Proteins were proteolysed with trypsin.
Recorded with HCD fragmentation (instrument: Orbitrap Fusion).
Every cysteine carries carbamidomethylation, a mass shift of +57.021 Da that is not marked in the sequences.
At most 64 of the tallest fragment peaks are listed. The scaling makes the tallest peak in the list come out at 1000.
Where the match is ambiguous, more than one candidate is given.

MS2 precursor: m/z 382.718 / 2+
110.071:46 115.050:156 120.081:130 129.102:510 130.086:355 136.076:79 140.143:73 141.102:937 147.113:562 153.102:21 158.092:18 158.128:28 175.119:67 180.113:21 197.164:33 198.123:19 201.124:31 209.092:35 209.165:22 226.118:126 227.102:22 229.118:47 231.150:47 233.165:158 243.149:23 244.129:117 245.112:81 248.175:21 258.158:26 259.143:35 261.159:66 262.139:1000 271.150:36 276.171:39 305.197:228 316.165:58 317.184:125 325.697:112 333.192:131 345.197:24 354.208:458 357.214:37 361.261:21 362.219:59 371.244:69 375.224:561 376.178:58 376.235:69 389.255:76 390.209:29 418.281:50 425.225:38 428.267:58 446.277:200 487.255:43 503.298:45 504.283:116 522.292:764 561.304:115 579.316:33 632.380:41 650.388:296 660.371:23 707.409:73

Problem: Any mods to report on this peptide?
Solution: No, nothing to report.

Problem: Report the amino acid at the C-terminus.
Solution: K = lysine.

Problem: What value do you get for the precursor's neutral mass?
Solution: Neutral mass: 763.421 Da; formula: (m/z − 1.00728) × 2.

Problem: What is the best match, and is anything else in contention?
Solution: GKGFLDK
Assignment confidence: 99%

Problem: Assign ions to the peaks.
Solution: y2 = 262.139; y4 = 522.292; y1 = 147.113; y3 = 375.224; y1-H2O = 129.102; y6 2+ = 354.208; y1-NH3 = 130.086; int. KGFL = 446.277; int. FL-CO = 233.165; int. KGF = 333.192; imm. F = 120.081; b3-NH3 = 226.118; y2-H2O = 244.129; y4-H2O = 504.283; y5-H2O = 561.304; y2-NH3 = 245.112; y6 = 707.409; int. FL = 261.159; int. LD = 229.118; b5 = 503.298; y3-H2O = 357.214; y5 = 579.316; int. LD-CO = 201.124; a2 = 158.128

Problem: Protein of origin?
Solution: Epidermal growth factor receptor substrate 15-like 1 (Eps15l1, Q60902), residues 64 to 70.

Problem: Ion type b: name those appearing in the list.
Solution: b5.

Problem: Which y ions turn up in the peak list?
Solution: y1, y2, y3, y4, y5 and y6.